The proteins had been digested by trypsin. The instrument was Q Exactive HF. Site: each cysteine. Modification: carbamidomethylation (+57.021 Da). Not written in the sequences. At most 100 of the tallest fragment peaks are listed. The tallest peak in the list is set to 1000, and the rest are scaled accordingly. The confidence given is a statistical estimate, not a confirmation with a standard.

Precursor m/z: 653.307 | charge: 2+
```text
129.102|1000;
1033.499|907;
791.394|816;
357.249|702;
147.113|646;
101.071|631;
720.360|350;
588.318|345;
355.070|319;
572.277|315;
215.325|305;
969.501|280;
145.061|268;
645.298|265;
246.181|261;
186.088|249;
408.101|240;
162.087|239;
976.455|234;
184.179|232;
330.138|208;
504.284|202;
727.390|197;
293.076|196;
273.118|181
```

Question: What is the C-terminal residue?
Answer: Lysine, symbol K.

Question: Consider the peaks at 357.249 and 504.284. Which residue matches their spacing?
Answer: A difference of 147.035 is observed; it matches methionine (M) with oxidation, residue mass 147.035.

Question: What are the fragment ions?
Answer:
y1 +K: 147.113
y3 +PL: 357.249
y4 +M[Oxidation]: 504.284
y6 +SE: 720.360
y7 +A: 791.394
y10 +GGQ: 1033.499
b2 +SG: 145.061
b3 +Q: 273.118
b4 +G: 330.138
y1-H2O: 129.102
y10-CH4SO: 969.501
y11-H2O(2+): 572.277
GQ internal: 186.088
immonium Q: 101.071

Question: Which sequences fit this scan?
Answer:
#1 SGQGGQASEM[Oxidation]PLK, probability 0.99